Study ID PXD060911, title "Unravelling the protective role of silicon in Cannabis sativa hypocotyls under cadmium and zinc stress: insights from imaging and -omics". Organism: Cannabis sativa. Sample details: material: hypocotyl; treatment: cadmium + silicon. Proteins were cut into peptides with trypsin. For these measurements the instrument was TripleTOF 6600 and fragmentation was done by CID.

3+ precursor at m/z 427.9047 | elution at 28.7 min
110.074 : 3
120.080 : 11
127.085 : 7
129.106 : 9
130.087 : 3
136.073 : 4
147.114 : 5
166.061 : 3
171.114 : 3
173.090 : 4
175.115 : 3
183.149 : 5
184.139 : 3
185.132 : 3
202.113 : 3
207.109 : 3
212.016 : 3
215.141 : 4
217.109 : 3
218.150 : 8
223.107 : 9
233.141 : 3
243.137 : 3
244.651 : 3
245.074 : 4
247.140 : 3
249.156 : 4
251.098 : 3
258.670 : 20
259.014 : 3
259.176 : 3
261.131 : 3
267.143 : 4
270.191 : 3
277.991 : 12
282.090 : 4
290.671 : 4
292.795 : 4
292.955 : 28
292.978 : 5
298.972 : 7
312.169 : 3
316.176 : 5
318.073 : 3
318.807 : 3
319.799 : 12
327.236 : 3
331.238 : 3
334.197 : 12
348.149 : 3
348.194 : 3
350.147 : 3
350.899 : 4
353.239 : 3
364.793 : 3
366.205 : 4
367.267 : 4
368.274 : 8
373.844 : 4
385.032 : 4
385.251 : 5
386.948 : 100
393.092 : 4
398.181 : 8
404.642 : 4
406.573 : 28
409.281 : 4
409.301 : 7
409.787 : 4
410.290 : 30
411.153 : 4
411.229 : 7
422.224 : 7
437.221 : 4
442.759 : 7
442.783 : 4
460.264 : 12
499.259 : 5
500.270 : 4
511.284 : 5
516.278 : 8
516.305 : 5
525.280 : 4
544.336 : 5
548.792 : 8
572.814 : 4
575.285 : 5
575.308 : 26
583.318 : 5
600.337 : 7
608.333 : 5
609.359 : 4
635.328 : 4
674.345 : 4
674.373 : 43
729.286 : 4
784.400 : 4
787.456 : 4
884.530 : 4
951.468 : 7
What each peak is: immonium H = 110.074 | y(1)-NH3 = 130.087 | y(1) = 147.114 | y(2) = 218.150 | b(2) = 261.131 | y(3) = 331.238 | b(3) = 398.181 | precursor-NH3+++ = 422.224 | y(8)++ = 442.759 | y(9)++ = 511.284 | y(5) = 575.308 | b(5) = 608.333 | y(6) = 674.373 | y(7) = 787.456 | b(8) = 951.468
Proposed sequence: M[+15.9949]IHPIVDELAK
How sure: 99%
Modifications: oxidation on M1; Molecular formula: C57H96N14O17S; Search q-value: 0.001; Taxon: Cannabis sativa; Measured neutral mass: 1280.692 Da